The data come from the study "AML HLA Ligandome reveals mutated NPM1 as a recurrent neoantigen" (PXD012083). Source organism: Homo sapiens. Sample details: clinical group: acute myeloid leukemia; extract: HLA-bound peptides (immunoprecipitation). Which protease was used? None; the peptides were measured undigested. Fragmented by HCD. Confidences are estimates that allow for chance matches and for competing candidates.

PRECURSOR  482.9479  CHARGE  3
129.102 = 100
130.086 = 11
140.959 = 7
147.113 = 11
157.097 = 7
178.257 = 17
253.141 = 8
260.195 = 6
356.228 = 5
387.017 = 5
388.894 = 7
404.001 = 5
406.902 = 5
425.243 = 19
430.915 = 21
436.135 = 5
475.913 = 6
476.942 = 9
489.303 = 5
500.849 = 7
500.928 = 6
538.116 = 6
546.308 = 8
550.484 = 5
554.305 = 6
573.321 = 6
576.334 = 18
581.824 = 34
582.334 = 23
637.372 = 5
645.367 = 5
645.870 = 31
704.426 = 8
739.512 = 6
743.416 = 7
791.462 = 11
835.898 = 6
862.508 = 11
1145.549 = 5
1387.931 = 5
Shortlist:
- GVKATQASKSTQLK	very high, 99%
Modified residues: none; Chemical formula: C61H111N19O21; Calculated mass: 1445.8202 Da; Precursor error: +1.2 ppm; Cleavages seen: 9 of 13; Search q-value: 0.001; Neutral mass: 1445.822 Da; Residues the ladder does not order: G1-V2, T5-A7, T11-Q12
Peaks accounted for:
129.102 = 100 [a2]
130.086 = 11 [y1-NH3]
140.959 = 7 [none]
147.113 = 11 [y1]
157.097 = 7 [b2]
178.257 = 17 [none]
253.141 = 8 [none]
260.195 = 6 [y2]
356.228 = 5 [b4]
387.017 = 5 [none]
388.894 = 7 [none]
404.001 = 5 [none]
406.902 = 5 [none]
425.243 = 19 [none]
430.915 = 21 [y12+++]
436.135 = 5 [none]
475.913 = 6 [none]
476.942 = 9 [precursor-H2O+++]
489.303 = 5 [y4]
500.849 = 7 [none]
500.928 = 6 [none]
538.116 = 6 [none]
546.308 = 8 [y10++]
550.484 = 5 [none]
554.305 = 6 [none]
573.321 = 6 [none]
576.334 = 18 [y5]
581.824 = 34 [y11++]
582.334 = 23 [none]
637.372 = 5 [none]
645.367 = 5 [none]
645.870 = 31 [y12++]
704.426 = 8 [y6]
739.512 = 6 [none]
743.416 = 7 [none]
791.462 = 11 [y7]
835.898 = 6 [none]
862.508 = 11 [none]
1145.549 = 5 [none]
1387.931 = 5 [none]